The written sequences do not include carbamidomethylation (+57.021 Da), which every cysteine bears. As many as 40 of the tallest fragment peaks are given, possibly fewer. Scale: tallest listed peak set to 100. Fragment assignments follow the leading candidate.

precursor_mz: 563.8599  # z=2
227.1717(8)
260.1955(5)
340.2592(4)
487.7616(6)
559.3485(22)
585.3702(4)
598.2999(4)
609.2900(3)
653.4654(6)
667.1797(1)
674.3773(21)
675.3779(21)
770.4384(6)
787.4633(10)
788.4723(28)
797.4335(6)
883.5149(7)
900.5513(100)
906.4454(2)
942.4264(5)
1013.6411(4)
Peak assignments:
m/z 900.5513: y8
m/z 559.3485: y5
m/z 674.3773: y6
m/z 787.4633: y7
m/z 227.1717: b2
m/z 883.5149: y8-NH3
m/z 770.4384: y7-NH3
m/z 340.2592: b3
m/z 1013.6411: y9
Suggested sequence: IILLDLTGIR (0.99)
Modified residues: none
Molecular formula: C52H95N13O14
Precursor error: -6.1 ppm
Explained intensity: 66%
Bonds covered: 5 of 9
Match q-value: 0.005
Source protein: Dynein axonemal heavy chain 12 (Dnah12, Q3V0Q1)
Observed mass: 1125.705 Da
Order not shown by the fragments: L6-R10

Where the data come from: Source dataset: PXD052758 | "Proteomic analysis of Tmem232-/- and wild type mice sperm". Source species: Mus musculus. Sample conditions: material: sperm from caudal epididymis; time: 8 weeks old; multiplexed genotypes: Tmem232 knockout and wild type. Proteins were proteolysed with trypsin. The experiment used timsTOF Pro as its mass spectrometer. Multiply charged fragments may be listed at their singly charged m/z, since the data were charge-deconvoluted.